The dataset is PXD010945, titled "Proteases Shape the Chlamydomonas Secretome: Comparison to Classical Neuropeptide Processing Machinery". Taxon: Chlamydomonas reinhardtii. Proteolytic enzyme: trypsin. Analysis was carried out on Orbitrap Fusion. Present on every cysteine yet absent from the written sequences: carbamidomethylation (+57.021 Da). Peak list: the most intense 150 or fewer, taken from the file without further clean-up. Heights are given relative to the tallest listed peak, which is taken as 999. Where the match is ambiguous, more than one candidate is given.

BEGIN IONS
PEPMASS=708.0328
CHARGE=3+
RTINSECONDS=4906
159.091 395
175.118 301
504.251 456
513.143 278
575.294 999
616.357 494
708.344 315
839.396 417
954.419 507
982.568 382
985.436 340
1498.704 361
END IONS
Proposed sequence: GPKPHVPVVAWDTYAGSANR (high, 90%)
Modifications: none
Formula: C96H144N28O27
Bond coverage: 7 of 19
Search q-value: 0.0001
Source protein: Methanethiol oxidase (CHLRE_13g585000v5, A0A2K3D0M7)
Residues: 283-302
Ion assignments: 159.091 is Imm-W | 175.118 is y1 | 504.251 is y5 | 575.294 is y6 | 616.357 is b6 | 839.396 is y8 | 954.419 is y9 | 982.568 is b10